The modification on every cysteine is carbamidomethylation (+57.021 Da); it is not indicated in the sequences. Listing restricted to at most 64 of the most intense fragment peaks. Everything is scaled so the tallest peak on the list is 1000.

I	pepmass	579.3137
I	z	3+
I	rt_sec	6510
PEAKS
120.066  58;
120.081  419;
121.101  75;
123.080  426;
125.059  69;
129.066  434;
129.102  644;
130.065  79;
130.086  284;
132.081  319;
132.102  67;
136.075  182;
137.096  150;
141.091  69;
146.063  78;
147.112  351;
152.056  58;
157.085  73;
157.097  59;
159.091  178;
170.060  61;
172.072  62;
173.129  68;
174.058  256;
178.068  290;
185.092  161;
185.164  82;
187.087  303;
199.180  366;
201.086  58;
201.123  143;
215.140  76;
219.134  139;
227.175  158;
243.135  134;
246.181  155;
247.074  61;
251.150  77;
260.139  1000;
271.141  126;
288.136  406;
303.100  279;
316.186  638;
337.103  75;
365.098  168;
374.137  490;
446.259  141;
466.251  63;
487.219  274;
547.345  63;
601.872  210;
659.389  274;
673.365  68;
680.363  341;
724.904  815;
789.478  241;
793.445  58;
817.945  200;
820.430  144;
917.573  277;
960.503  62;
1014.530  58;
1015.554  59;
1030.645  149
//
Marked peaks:
a2	260.14
y13^2	724.90
y1-H2O	129.10
b2	288.14
y1	147.11
y1-NH3	130.09
y8	917.57
y12^2	659.39
y7	789.48
y11^2	601.87
y14^2	817.95
imm W	159.09
y2	246.18
y9	1030.65
y4-NH3^2	215.14
y5	547.35
Best hit: TWMDATLKELTSLVK
ID confidence: 0.99
Modified residues: none | Elemental formula: C78H130N18O24S | Share of listed intensity explained: 40% | Bonds covered: 10 of 14 | Source protein: Histone deacetylase complex subunit SAP18 (SAP18, O00422) | Location: 60-74 | Stretches of unproven order: A5-T6, E9-L10, T11-L13

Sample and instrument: The sample material stems from Homo sapiens. The fragments were produced by HCD.